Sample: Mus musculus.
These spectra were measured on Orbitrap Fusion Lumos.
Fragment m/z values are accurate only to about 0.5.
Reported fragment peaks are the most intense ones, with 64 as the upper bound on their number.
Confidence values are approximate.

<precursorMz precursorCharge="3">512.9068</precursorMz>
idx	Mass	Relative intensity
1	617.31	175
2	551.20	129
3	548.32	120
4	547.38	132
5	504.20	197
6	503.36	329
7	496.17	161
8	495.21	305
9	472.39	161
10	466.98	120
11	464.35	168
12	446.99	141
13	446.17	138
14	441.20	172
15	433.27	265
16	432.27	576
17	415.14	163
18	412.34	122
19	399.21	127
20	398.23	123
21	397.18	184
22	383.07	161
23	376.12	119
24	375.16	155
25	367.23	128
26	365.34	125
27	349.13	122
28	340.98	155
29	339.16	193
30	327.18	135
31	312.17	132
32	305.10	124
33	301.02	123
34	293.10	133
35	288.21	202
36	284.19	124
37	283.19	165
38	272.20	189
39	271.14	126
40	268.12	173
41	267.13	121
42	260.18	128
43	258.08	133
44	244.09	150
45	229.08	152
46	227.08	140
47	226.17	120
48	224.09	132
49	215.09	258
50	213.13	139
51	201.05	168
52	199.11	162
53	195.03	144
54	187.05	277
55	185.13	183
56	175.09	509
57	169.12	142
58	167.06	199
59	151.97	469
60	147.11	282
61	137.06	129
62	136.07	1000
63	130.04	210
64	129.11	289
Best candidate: not identified
Observed mass: 1535.699 Da